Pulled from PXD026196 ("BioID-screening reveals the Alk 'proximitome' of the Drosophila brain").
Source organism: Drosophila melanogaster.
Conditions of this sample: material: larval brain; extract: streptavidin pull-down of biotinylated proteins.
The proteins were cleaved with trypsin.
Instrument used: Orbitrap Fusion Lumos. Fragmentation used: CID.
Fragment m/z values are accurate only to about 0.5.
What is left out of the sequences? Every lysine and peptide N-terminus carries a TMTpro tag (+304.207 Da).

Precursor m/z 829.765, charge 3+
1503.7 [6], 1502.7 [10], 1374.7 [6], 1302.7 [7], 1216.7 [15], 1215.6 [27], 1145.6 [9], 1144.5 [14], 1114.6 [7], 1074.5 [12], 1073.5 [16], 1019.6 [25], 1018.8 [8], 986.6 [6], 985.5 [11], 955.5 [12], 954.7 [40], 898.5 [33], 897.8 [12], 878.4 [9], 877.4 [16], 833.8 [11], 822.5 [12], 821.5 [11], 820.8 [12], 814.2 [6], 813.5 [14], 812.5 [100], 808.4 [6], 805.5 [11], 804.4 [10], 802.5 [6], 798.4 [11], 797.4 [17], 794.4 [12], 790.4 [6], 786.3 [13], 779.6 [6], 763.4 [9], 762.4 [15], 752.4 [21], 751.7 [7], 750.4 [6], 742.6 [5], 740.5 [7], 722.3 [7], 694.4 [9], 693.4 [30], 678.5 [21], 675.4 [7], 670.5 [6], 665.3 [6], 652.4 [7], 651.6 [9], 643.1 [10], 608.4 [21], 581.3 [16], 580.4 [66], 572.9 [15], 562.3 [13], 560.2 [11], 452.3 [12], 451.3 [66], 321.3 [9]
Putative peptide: NEDVDPVAASAEYELEK
Estimated confidence: firm
Calculated monoisotopic mass: 2486.2674 Da
Backbone bonds with an ion: 12 of 16
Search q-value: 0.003
Neutral mass: 2486.273 Da
Order taken from the database: N1-V4, P6-V7
Identified fragments:
  451.3 y1
  580.4 y2
  954.7 b15^2
  693.4 y3
  1215.6 b9
  608.4 b9^2
  678.5 b11-18^2
  797.4 y12-17^2 or y12-18^2
  1073.5 b7
  877.4 b5
  581.3 y2 M+1
  762.4 b4
  572.9 b8^2
  1216.7 b9 M+1
  1144.5 b8
  562.3 y2-18
  1074.5 b7 M+1
  822.5 y4
  897.8 b14^2
  452.3 y1 M+1
  833.8 b13^2
  985.5 y5
  1502.7 b12
  804.4 y4-18
  643.1 b10-18^2
  694.4 y3 M+1
  878.4 b5 M+1
  763.4 b4 M+1
  1145.6 b8 M+1
  1018.8 b16^2
  1302.7 b10
  675.4 y3-18
  751.7 b12^2
  1114.6 y6
  986.6 y5 M+1
  1503.7 b12 M+1